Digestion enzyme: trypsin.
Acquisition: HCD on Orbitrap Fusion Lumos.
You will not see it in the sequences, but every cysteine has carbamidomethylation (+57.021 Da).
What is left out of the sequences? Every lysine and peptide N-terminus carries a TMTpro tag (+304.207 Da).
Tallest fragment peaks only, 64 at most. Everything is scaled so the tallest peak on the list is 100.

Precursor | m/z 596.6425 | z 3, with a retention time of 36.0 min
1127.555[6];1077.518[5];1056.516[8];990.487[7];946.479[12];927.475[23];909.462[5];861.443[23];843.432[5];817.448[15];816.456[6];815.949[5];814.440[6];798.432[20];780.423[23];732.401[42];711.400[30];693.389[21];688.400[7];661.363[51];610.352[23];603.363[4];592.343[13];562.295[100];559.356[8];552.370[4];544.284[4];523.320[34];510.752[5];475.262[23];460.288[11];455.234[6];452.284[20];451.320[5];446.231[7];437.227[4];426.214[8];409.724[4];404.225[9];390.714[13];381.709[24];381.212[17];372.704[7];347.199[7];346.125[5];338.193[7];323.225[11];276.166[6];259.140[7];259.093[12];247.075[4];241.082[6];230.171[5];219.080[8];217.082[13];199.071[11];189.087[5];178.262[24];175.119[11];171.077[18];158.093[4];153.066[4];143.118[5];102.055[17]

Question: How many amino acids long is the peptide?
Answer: A total of 14 residues.

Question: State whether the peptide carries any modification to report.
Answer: No.

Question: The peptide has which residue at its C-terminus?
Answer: Arginine [R].

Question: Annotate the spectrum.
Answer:
102.055	imm E
158.093	y1-NH3+
171.077	int. ST-H2O
175.119	y1+
189.087	int. ST
199.071	int. SE-H2O
217.082	int. SE
241.082	int. EE-H2O
259.093	int. EE
259.140	y2-NH3+
276.166	y2+
346.125	int. SEE
404.225	y3+
452.284	b1+
475.262	y4+
523.320	b2+
544.284	y5-H2O+
562.295	y5+
592.343	b3-H2O+
610.352	b3+
661.363	y6+
693.389	b4-H2O+
711.400	b4+
732.401	y7+
780.423	b5-H2O+
798.432	b5+
843.432	y8-H2O+
861.443	y8+
909.462	b6-H2O+
927.475	b6+
990.487	y9+
1056.516	b7+
1077.518	y10+
1127.555	b8+

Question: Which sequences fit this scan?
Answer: FASTSEEAVSAQTR (very high, 99%)

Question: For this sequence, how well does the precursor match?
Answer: The error is +1.9 ppm relative to the theoretical m/z of 596.6413.

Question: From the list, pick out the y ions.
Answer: y1, y2, y3, y4, y5, y6, y7, y8, y9 and y10.